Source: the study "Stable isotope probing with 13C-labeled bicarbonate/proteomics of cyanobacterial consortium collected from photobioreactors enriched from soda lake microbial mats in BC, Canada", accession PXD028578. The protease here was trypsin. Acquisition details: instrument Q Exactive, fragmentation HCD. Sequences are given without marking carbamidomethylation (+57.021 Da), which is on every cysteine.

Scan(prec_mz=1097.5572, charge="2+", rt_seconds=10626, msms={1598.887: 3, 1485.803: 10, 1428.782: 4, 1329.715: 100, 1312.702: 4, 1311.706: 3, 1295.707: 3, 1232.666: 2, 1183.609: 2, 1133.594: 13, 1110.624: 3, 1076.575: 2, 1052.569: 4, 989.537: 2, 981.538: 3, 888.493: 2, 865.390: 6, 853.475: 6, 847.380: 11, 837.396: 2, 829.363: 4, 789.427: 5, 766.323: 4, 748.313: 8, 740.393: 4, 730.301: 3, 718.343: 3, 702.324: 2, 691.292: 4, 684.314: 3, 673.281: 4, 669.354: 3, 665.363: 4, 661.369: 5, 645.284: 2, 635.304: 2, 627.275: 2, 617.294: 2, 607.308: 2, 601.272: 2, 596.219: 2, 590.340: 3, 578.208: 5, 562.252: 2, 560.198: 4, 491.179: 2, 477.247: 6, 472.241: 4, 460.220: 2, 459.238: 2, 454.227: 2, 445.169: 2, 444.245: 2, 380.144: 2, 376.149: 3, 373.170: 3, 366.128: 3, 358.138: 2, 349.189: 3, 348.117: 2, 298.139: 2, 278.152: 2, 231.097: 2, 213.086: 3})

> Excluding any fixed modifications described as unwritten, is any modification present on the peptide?
Yes. Present: deamidation on N4.

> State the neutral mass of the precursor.
Using (m/z − 1.00728) × 2, the mass is 2193.100 Da.

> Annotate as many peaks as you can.
278.15 is y2+ +MK; 349.19 is y3+ +A; 477.25 is y4+ +Q; 661.37 is y6+ +AI; 789.43 is y7+ +Q; 888.49 is y8+ +V; 989.54 is y9+ +T; 1076.58 is y10+ +S; 1133.59 is y11+ +G; 1232.67 is y12+ +V; 1329.72 is y13+ +P; 665.36 is y13++; 1428.78 is y14+ +V; 1485.80 is y15+ +G; 1598.89 is y16+ +L; 231.10 is b2+ +ET; 596.22 is b5+ +YN[+0.9840]S; 766.32 is b7+ +LG; 865.39 is b8+ +V; 459.24 is y4-H2O+; 460.22 is y4-NH3+; 1311.71 is y13-H2O+; 213.09 is b2-H2O+; 376.15 is b3-H2O+; 491.18 is b4-H2O+; 578.21 is b5-H2O+; 691.29 is b6-H2O+; 748.31 is b7-H2O+; 847.38 is b8-H2O+; 837.40 is a8+; 348.12 is YN[+0.9840]S-H2O internal; 366.13 is YN[+0.9840]S internal; 373.17 is N[+0.9840]SLG internal; 380.14 is TYN[+0.9840] internal; 1312.70 is y13-H2O+ isotope

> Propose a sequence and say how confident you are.
#1 ETYN[+0.9840]SLGVPVGSTVQAIQAMK (firm)

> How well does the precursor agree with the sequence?
Theory gives m/z 1097.5566; the error is then +0.5 ppm.

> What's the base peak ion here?
The ion y13+ gives the peak at m/z 1329.715; it corresponds to the last 13 residues (PVGSTVQAIQAMK), charge 1+.

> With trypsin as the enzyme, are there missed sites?
No, none.